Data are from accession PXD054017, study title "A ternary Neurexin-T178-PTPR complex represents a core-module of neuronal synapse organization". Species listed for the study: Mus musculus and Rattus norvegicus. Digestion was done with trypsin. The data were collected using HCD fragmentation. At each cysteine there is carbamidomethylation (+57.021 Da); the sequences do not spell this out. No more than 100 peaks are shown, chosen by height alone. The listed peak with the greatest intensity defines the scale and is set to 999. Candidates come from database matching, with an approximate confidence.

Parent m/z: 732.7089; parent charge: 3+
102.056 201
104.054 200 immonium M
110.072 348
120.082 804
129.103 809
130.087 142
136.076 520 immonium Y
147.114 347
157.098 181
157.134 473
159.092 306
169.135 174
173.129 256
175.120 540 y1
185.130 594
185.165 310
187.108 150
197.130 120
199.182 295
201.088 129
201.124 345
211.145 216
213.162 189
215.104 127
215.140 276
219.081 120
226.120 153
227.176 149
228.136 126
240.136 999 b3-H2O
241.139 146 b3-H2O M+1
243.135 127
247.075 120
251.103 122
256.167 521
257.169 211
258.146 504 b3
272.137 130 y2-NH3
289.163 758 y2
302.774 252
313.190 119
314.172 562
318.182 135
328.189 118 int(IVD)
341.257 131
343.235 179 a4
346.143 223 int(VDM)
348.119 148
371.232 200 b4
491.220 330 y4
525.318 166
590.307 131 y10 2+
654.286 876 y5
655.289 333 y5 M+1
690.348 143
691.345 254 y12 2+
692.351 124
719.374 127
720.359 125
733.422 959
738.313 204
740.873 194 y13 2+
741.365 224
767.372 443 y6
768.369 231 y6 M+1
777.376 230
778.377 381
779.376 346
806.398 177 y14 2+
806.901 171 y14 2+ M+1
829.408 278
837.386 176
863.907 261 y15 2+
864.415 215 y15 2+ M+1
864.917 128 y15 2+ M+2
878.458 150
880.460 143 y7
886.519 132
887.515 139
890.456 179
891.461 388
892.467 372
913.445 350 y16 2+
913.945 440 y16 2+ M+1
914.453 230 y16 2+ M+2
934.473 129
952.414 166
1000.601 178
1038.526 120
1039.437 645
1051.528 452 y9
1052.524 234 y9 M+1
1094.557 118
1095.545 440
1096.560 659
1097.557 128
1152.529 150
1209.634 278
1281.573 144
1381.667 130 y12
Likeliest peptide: GSLIVDMVSDKGNLIYSDNR (99%)
Molecular formula: C93H154N26O33S | Intensity explained: 37% | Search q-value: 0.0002 | Neutral mass: 2195.105 Da | Residues the ladder does not order: G1-L3, S9-D10, G12-N13, S17-D18